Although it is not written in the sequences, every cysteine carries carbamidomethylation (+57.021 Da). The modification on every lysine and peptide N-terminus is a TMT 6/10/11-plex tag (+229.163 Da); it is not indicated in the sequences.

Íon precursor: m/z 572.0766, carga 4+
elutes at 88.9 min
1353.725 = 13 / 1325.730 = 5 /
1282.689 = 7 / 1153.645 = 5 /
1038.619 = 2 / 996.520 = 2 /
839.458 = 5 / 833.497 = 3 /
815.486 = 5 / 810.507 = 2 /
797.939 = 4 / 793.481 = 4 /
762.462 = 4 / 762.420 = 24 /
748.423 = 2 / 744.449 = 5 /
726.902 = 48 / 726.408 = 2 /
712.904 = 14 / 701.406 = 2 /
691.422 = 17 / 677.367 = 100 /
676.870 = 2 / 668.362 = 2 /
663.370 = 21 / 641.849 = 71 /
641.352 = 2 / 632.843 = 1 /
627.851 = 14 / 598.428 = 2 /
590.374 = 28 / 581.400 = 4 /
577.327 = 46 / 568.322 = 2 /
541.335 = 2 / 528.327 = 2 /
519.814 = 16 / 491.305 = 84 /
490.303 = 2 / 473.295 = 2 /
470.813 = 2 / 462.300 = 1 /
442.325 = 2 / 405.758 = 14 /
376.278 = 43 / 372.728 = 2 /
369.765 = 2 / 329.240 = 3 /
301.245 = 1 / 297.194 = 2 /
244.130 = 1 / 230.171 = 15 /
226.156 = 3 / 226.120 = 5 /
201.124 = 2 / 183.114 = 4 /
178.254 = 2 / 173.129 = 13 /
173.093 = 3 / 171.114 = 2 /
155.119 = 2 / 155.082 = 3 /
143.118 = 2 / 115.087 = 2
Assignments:
* 376.278 = y1+ +K
* 491.305 = y2+ +D
* 590.374 = y3+ +V
* 691.422 = y4+ +T
* 762.462 = y5+ +A
* 833.497 = y6+ +A
* 329.240 = b1+ +V
* 442.325 = b2+ +I
* 598.428 = b3+ +R
* 810.507 = b5+ +PD
* 405.758 = b5++
* 462.300 = b6++ +L
* 1038.619 = b7+ +D
* 519.814 = b7++
* 1153.645 = b8+ +D
* 577.327 = b8++
* 1282.689 = b9+ +E
* 641.849 = b9++
* 1353.725 = b10+ +A
* 677.367 = b10++
* 726.902 = b11++ +V
* 762.420 = b12++ +A
* 797.939 = b13++ +A
* 473.295 = y2-H2O+
* 744.449 = y5-H2O+
* 372.728 = y5-H2O++
* 815.486 = y6-H2O+
* 581.400 = b3-NH3+
* 793.481 = b5-NH3+
* 568.322 = b8-H2O++
* 632.843 = b9-H2O++
* 668.362 = b10-H2O++
* 839.458 = b14-H2O++
* 301.245 = a1+
* 1325.730 = a10+
* 143.118 = AV-CO internal
* 155.082 = AT-H2O internal
* 171.114 = AV internal
* 173.093 = AT internal
* 173.129 = TV-CO internal
* 183.114 = TV-H2O internal
* 201.124 = TV internal
* 226.120 = AAT-H2O internal
* 244.130 = AAT internal
* 230.171 = tag ion
Call: VIRPDLDDEAVAATVDK [99%]
Molecular formula: C94[13C]8H171N23[15N]2O33
Error: +4.1 ppm
Intensity explained: 89%
From protein: Small ribosomal subunit protein bS6 (rpsF, B8G0J4)
Protein positions: 9-25
Observed mass: 2284.277 Da
Order not shown by the fragments: P4-D5

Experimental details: Organism: Desulfitobacterium hafniense DCB-2. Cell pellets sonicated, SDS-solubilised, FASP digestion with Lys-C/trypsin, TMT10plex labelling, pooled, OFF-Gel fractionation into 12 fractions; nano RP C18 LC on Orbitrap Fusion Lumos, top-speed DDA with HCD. Sample conditions: strain: DCB-2; material: cells; extract: OFF-Gel peptide fraction; fraction: 01. Digested with trypsin. Instrument = Orbitrap Fusion Lumos; fragmentation = HCD.